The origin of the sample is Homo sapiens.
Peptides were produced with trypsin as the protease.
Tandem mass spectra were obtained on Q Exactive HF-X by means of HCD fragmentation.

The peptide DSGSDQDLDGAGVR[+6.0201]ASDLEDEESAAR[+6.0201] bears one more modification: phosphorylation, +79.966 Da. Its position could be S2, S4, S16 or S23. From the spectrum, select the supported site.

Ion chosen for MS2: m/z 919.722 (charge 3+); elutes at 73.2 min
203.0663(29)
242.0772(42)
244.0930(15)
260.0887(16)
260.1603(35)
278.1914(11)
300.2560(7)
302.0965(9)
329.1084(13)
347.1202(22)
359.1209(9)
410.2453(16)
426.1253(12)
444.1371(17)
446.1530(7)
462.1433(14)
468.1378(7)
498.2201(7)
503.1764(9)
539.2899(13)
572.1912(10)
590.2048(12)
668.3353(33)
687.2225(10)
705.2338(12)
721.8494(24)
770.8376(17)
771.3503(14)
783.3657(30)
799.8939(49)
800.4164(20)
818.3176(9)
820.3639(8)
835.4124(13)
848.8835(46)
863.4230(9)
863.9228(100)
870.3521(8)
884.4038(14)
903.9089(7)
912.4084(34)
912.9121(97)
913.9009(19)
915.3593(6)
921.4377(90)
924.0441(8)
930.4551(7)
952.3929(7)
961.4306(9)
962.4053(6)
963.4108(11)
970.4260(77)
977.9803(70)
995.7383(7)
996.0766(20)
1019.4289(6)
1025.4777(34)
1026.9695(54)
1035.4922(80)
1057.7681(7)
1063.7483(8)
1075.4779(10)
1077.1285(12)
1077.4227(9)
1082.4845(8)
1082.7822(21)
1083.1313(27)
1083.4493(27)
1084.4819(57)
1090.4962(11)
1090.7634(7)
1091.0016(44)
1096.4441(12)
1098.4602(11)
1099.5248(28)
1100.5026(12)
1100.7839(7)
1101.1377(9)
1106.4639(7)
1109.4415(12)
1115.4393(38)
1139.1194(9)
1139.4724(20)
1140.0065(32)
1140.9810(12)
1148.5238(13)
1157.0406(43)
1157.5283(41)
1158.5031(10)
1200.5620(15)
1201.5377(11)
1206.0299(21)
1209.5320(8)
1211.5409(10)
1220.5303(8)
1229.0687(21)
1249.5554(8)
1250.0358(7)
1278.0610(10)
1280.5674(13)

So it is S16: DSGSDQDLDGAGVR[+6.0201]AS[+79.9663]DLEDEESAAR[+6.0201]. y6 at 668.3353, y8 at 912.4084 and y9 at 1025.4777 can be explained by S16 but not by S23. What is seen for y17++ at 912.9121, y18++ at 970.4260 and y20++ at 1084.4819 fits S16 and does not fit S4. S16 fits y17++ at 912.9121, y18++ at 970.4260 and y20++ at 1084.4819; the alternative, S2, fails to.

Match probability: 99%
Peak identities:
mz,ion
203.0663,b2
242.0772,b3-H2O
244.0930,DQ internal
260.0887,b3
329.1084,b4-H2O
347.1202,b4
359.1209,DQD internal
410.2453,y4
444.1371,b5-H2O
446.1530,SDQD internal
462.1433,b5
539.2899,y5
572.1912,b6-H2O
590.2048,b6
668.3353,y6
687.2225,b7-H2O
705.2338,b7
721.8494,y13-H3PO4++
770.8376,y13++
783.3657,y7
799.8939,y15-H3PO4++
818.3176,b8
820.3639,y14++
835.4124,y16-H3PO4++
848.8835,y15++
863.9228,y17-H3PO4++
884.4038,y16++
903.9089,y17-H2O++
912.4084,y8
912.9121,y17++
921.4377,y18-H3PO4++
961.4306,y18-H2O++
970.4260,y18++
977.9803,y19-H3PO4++
1025.4777,y9
1026.9695,y19++
1035.4922,y20-H3PO4++
1075.4779,y20-H2O++
1084.4819,y20++
1099.5248,y21-H3PO4++
1140.0065,y21-NH3++
1148.5238,y21++
1157.0406,y22-H3PO4++
1200.5620,y23-H3PO4++
1206.0299,y22++
1209.5320,y11-H3PO4
1229.0687,y24-H3PO4++
1249.5554,y23++
1278.0610,y24++
1280.5674,y12-H3PO4